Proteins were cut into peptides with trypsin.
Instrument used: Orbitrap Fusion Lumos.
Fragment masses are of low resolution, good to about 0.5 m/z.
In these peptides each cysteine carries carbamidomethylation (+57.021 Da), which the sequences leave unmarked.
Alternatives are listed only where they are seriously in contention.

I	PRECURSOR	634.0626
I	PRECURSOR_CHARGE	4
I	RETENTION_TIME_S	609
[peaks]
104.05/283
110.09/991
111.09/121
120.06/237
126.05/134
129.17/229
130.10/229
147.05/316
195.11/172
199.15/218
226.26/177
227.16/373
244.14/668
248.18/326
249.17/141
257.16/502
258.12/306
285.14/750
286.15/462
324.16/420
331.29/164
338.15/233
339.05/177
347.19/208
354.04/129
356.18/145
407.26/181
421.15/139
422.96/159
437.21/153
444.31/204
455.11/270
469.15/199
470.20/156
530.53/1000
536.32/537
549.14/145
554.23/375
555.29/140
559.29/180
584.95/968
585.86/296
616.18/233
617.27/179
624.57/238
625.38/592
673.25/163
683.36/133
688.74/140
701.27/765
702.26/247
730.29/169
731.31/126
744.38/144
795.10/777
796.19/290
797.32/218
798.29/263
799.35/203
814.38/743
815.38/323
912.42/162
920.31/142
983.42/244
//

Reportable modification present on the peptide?
No.

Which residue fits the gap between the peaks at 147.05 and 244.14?
The spacing of 97.09 matches proline (P), whose residue mass is 97.05.

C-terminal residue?
Lysine, i.e. K.

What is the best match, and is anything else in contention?
SEHTVFIMPPEPPPDDGKDLSPK
Match probability: 0.99

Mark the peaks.
147.05 (y1), 244.14 (y2), 331.29 (y3), 444.31 (y4), 559.29 (y5), 744.38 (y7), 584.95 (y11(2+)), 795.10 (y15(2+)), 530.53 (y15(3+)), 354.04 (b3), 455.11 (b4), 554.23 (b5), 701.27 (b6), 814.38 (b7), 437.21 (b4-18), 673.25 (a6), 683.36 (b12(2+) or b6-18), 104.05 (Imm-M), 110.09 (Imm-H), 120.06 (Imm-F), 555.29 (b5 M+1), 702.26 (b6 M+1), 815.38 (b7 M+1)

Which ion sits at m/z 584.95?
Peak at m/z 584.95, assigned y11(2+): the last 11 residues (PPDDGKDLSPK), charge 2+.

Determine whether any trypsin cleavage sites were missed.
n = 1; after K18.

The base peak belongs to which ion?
m/z 530.53 = y15(3+); the last 15 residues (PPEPPPDDGKDLSPK), charge 3+.

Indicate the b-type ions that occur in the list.
b3, b4, b5, b6 and b7.